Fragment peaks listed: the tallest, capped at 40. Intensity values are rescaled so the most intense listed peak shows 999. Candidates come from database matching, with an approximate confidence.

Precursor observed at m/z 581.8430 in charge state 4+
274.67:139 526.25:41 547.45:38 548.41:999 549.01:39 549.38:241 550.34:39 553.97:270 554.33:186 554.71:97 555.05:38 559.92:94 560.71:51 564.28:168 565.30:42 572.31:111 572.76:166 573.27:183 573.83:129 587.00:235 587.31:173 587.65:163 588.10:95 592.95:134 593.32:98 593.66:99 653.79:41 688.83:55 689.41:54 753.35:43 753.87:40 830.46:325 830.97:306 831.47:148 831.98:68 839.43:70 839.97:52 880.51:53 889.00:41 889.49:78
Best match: HGAK[+304.2054]LLYAFAEATVPK[+304.2054] 60%
Precursor neutral mass: 2323.343 Da
Peaks accounted for:
274.67 139 y2(2+)
526.25 41 ?
547.45 38 ?
548.41 999 y2
549.01 39 ?
549.38 241 ?
550.34 39 ?
553.97 270 ?
554.33 186 ?
554.71 97 ?
555.05 38 ?
559.92 94 ?
560.71 51 ?
564.28 168 ?
565.30 42 ?
572.31 111 ?
572.76 166 ?
573.27 183 ?
573.83 129 ?
587.00 235 ?
587.31 173 ?
587.65 163 ?
588.10 95 ?
592.95 134 ?
593.32 98 b14(3+)
593.66 99 ?
653.79 41 ?
688.83 55 b10(2+)
689.41 54 ?
753.35 43 b11(2+)
753.87 40 ?
830.46 325 b13-H2O(2+)
830.97 306 ?
831.47 148 ?
831.98 68 ?
839.43 70 b13(2+)
839.97 52 ?
880.51 53 ?
889.00 41 b14(2+)
889.49 78 ?

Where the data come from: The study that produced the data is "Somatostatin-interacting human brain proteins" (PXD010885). The sample was prepared from Homo sapiens. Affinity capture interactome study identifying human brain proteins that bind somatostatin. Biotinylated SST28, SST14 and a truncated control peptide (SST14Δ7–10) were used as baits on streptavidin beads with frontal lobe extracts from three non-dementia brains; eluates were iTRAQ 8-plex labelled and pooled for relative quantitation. The proteins underwent trypsin digestion. Fragmentation: CID; instrument: Orbitrap Fusion ETD. Expect fragment mass errors of up to 0.5 m/z.